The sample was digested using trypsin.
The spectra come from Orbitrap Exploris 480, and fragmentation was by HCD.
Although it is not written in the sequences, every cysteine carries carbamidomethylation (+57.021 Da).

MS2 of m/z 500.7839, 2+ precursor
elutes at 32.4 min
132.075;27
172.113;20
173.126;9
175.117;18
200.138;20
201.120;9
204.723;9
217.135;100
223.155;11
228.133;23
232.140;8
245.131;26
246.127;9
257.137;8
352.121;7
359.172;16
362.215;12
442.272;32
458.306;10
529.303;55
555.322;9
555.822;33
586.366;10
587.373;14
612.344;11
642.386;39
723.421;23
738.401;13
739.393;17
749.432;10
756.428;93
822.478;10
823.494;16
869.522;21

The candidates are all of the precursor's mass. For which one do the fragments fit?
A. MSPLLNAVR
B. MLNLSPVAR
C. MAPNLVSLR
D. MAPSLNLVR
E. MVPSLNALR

B
Matches (b and y ions) = 2 for A, 7 for B, 2 for C, 2 for D and 3 for E.

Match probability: 0.99
Marked peaks: 175.117: y1+ | 442.272: y4+ | 529.303: y5+ | 642.386: y6+ | 756.428: y7+ | 245.131: b2+ | 359.172: b3+ | 217.135: a2+ | 173.126: int LS-CO | 200.138: int LN-CO | 201.120: int LS | 228.133: int LN